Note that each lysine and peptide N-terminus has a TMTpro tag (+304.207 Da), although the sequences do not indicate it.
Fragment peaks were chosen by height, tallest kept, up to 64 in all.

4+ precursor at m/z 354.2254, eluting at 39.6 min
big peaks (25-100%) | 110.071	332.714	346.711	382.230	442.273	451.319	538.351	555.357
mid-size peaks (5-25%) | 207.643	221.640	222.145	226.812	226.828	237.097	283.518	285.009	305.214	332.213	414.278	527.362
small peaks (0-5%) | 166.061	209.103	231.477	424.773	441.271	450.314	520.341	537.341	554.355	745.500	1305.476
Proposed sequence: HIHALSK
How sure: 99%
Elemental formula: C52[13C]14H110N14[15N]4O15
Precursor error: -1.7 ppm
Cleavages seen: 6 of 6
Neutral mass: 1412.872 Da
Peaks accounted for: y1 451.319; y2 538.351; b1 442.273; b1++ 221.640; b2 555.357; b3++ 346.711; b3+++ 231.477; b4++ 382.230; y2-H2O 520.341; b2-H2O 537.341; a1 414.278; a2 527.362; internal-HA 209.103; imm H 110.071; whole tag 305.214

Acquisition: Protein cleavage by trypsin. The experiment used Orbitrap Fusion Lumos as its mass spectrometer.